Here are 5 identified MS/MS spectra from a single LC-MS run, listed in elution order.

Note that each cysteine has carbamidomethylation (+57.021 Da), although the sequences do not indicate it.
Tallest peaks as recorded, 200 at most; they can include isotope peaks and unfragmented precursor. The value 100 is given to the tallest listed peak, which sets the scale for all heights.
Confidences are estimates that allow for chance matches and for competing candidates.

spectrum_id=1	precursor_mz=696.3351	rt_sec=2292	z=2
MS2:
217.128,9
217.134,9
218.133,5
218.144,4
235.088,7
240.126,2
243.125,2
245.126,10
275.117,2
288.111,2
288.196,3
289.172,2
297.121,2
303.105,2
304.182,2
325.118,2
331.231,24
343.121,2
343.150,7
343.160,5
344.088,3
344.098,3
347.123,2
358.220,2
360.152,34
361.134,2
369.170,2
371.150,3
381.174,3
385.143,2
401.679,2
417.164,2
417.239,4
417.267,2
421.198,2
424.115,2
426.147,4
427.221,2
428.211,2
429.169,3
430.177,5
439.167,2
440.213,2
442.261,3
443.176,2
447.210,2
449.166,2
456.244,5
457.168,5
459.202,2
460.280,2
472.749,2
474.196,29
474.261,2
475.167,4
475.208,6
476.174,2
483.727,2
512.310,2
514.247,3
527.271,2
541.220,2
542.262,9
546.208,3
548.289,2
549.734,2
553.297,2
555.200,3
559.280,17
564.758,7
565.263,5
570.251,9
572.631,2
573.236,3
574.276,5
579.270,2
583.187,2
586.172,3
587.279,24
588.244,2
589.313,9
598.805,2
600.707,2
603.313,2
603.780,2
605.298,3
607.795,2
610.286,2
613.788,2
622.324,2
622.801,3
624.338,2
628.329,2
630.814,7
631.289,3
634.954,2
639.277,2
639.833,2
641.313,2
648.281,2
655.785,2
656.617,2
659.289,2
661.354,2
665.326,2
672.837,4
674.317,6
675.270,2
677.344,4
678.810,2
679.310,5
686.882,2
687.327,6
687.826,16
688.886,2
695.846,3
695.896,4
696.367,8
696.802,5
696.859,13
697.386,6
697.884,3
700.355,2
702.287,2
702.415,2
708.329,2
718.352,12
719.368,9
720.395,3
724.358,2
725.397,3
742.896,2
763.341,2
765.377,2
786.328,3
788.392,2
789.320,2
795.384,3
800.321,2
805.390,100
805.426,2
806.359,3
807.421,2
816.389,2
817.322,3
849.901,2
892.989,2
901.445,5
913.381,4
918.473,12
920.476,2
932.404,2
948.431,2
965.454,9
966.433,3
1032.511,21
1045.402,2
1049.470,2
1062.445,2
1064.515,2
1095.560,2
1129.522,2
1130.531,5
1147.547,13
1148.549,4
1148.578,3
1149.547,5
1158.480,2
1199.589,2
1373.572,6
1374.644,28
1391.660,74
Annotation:
218.144: y2 +AK
331.231: y3 +I
460.280: y4 +E
589.313: y5 +E
718.352: y6 +E
805.390: y7 +S
918.473: y8 +L
1032.511: y9 +N
1147.547: y10 +D
574.276: y10++
630.814: y11++ +L
245.126: b2 +ML
360.152: b3 +D
474.196: b4 +N
587.279: b5 +L
674.317: b6 +S
932.404: b8 +EE
442.261: y4-H2O
700.355: y6-H2O
901.445: y8-NH3
1129.522: y10-H2O
1130.531: y10-NH3
457.168: b4-NH3
570.251: b5-NH3
786.328: b7-NH3
217.134: a2
687.327: parent-H2O++
687.826: parent-NH3++
1391.660: parent
343.160: int. LDN
456.244: int. LDNL
459.202: int. LSEE
475.167: int. SEEE
476.174: int. SEEE M+1
1148.549: y10 M+1
1149.547: y10 M+2
Best match: MLDNLSEEEIAK
Estimated confidence: 0.99

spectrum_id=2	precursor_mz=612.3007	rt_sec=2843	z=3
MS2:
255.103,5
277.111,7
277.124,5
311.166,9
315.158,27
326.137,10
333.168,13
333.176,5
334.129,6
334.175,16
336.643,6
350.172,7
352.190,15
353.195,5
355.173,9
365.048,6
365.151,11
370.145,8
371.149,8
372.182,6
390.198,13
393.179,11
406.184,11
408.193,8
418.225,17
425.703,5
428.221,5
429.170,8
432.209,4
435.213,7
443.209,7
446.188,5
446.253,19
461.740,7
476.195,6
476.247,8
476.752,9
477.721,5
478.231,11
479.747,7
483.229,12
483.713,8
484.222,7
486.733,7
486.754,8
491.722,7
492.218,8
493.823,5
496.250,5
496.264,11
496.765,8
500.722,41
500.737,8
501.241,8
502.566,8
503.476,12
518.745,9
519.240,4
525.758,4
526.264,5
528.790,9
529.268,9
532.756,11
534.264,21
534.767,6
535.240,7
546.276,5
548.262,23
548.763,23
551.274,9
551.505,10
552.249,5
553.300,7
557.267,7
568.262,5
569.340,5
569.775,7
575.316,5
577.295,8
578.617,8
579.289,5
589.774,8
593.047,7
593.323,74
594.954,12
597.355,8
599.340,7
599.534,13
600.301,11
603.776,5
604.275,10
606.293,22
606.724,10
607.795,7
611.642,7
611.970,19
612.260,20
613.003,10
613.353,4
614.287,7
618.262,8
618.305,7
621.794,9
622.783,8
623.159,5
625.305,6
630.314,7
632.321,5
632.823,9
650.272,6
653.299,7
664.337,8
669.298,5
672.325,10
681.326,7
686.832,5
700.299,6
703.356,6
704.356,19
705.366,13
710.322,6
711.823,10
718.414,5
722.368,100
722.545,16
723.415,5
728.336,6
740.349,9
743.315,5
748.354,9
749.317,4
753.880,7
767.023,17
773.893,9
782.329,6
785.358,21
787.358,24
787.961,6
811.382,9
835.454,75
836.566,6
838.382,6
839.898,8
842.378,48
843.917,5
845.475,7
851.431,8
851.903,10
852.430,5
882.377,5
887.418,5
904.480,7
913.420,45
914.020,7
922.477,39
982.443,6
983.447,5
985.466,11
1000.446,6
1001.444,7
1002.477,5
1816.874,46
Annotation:
333.176: y3 +EGK
446.253: y4 +L
593.323: y5 +F
722.368: y6 +E
835.454: y7 +L
418.225: y7++
922.477: y8 +S
461.740: y8++
370.145: b3 +MTH
483.229: b4 +I
728.336: b7 +STG
785.358: b8 +G
393.179: b8++
842.378: b9 +G
913.420: b10 +A
1000.446: b11 +S
500.722: b11++
557.267: b12++ +L
621.794: b13++ +E
315.158: y3-H2O
575.316: y5-H2O
704.356: y6-H2O
904.480: y8-H2O
843.917: y17-NH3++
552.249: b5-H2O
653.299: b6-H2O
710.322: b7-H2O
982.443: b11-H2O
491.722: b11-H2O++
548.262: b12-H2O++
606.293: parent-H2O+++
390.198: int. LEF
519.240: int. EFLE
548.763: b12-H2O++ M+1
983.447: b11-H2O M+1
1001.444: b11 M+1
Best match: MTHISTGGGASLEFLEGK
Estimated confidence: 0.90

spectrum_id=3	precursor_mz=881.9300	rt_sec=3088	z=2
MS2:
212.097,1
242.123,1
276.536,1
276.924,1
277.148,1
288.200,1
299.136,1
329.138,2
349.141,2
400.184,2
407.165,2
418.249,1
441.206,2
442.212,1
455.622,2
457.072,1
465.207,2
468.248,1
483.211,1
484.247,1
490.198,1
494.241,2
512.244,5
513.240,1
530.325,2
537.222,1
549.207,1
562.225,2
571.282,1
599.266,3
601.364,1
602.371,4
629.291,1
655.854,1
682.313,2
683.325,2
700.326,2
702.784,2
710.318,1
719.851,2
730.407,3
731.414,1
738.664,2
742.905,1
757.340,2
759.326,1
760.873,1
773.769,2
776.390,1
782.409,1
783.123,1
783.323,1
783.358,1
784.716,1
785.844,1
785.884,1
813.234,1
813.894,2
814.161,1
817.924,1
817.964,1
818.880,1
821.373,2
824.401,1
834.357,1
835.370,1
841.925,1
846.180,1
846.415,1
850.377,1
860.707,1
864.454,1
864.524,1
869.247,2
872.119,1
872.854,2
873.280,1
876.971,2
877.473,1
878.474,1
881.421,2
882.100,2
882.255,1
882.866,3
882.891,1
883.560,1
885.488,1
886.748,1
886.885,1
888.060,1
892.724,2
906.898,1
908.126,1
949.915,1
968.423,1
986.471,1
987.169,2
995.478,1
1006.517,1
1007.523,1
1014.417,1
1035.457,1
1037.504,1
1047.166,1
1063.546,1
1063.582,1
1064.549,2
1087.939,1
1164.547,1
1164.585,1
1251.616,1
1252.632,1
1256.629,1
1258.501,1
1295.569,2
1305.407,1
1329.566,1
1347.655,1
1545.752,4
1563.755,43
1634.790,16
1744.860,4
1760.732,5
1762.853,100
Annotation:
288.200: y2 +LR
530.325: y4 +LE
601.364: y5 +A
730.407: y6 +E
1006.517: y8 +EF
1063.546: y9 +G
1164.585: y10 +T
1251.616: y11 +S
1563.755: y15
1634.790: y16 +A
441.206: b6
512.244: b7 +A
599.266: b8 +S
700.326: b9 +T
757.340: b10 +G
1545.752: y15-H2O
682.313: b9-H2O
484.247: a7
571.282: a8
1762.853: parent
442.212: b6 M+1
731.414: y6 M+1
Best match: GAAPSGASTGEFEALELR
Estimated confidence: 0.99

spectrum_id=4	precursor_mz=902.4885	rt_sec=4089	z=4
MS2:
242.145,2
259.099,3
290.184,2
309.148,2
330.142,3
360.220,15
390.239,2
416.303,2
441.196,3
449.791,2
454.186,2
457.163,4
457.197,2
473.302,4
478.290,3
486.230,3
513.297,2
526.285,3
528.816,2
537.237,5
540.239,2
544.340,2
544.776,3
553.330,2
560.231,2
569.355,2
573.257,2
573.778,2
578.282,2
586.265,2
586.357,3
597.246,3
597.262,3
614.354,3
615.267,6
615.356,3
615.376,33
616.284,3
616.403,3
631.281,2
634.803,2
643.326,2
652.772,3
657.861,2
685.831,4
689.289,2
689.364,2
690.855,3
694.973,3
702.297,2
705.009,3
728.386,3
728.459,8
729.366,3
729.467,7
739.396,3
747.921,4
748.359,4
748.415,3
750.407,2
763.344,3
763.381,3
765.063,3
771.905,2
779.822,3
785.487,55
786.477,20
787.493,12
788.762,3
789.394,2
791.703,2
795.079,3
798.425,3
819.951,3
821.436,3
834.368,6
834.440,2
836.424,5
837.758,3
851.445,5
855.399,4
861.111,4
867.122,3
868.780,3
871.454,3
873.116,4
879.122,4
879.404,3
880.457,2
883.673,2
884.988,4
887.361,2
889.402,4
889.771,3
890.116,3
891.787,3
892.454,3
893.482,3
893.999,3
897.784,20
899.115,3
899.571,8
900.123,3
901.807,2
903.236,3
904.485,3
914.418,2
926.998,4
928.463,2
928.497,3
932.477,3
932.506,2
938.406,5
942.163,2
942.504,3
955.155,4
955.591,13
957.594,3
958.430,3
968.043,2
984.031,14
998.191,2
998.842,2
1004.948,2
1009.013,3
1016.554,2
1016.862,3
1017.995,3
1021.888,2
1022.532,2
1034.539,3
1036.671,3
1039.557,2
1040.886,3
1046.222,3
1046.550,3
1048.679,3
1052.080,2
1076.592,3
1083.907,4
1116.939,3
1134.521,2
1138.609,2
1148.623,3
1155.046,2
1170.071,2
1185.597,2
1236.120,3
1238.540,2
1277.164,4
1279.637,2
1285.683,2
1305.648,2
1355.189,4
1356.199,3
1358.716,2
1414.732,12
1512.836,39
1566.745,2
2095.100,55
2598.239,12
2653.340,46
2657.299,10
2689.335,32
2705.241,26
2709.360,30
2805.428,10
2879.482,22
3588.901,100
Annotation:
360.220: y4
473.302: y5 +I
544.340: y6 +A
615.376: y7 +A
728.459: y8 +L
785.487: y9 +G
449.791: y10++ +I
955.591: y11 +G
478.290: y11++
528.816: y12++ +T
614.354: y14++ +GN
657.861: y15++ +S
1512.836: y17 +PT
821.436: y18++ +E
1016.554: y32+++
560.231: b5
631.281: b6 +A
643.326: b12++
926.998: b18++
2095.100: b20 +IE
765.063: b22+++ +PT
2709.360: b27
1355.189: b27++
2879.482: b29 +IG
998.191: b30+++ +L
1021.888: b31+++ +A
747.921: y17-H2O++
634.803: b12-NH3++
1039.557: b20-NH3++
1138.609: b22-NH3++
2805.428: b28-NH3
330.142: int. GNTG
553.330: int. PGATII
729.467: y8 M+1
Best match: AMIEDAEQKGVLKPGATIIEPTSGNTGIGLAAIAAAK
Estimated confidence: 0.90

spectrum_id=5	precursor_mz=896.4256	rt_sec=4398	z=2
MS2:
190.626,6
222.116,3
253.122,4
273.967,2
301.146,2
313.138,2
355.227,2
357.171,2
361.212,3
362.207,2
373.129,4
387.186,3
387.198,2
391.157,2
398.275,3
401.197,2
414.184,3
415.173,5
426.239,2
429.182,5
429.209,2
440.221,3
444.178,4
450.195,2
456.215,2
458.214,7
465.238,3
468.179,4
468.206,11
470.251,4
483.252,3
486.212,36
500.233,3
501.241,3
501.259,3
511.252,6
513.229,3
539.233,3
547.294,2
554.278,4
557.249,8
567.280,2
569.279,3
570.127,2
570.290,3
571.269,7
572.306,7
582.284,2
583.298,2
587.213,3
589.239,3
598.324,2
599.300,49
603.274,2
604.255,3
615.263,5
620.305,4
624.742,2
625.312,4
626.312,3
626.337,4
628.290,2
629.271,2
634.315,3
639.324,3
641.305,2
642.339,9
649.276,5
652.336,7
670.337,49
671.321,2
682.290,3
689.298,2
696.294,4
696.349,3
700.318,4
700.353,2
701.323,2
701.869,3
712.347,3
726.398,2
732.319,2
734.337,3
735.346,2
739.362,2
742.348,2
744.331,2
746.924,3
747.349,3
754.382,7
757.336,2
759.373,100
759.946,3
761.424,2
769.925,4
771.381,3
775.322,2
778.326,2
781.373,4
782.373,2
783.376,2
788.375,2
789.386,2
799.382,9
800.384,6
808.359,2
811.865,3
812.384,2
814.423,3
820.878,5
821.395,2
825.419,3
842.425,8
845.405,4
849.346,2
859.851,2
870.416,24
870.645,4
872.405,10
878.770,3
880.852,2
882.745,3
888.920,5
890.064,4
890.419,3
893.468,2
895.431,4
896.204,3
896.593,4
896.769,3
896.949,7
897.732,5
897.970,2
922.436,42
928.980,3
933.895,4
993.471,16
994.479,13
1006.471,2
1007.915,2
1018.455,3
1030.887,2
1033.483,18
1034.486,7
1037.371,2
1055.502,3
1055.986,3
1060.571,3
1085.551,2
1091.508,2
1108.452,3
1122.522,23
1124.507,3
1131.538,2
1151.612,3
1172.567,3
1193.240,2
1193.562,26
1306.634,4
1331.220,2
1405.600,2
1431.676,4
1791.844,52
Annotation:
547.294: y4
759.373: y6 +PD
922.436: y7 +Y
993.471: y8 +A
1122.522: y9 +E
1193.562: y10 +A
1306.634: y11 +L
486.212: b5
599.300: b6 +L
670.337: b7 +A
799.382: b8 +E
870.416: b9 +A
1033.483: b10 +Y
742.348: y6-NH3
468.206: b5-H2O
781.373: b8-H2O
642.339: a7
771.381: a8
842.425: a9
1791.844: parent
782.373: b8-H2O M+1
783.376: b8-H2O M+2
800.384: b8 M+1
994.479: y8 M+1
1034.486: b10 M+1
Best match: GIEDALAEAYPDWSVR
Estimated confidence: 0.90

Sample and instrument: The peptides result from digestion with trypsin.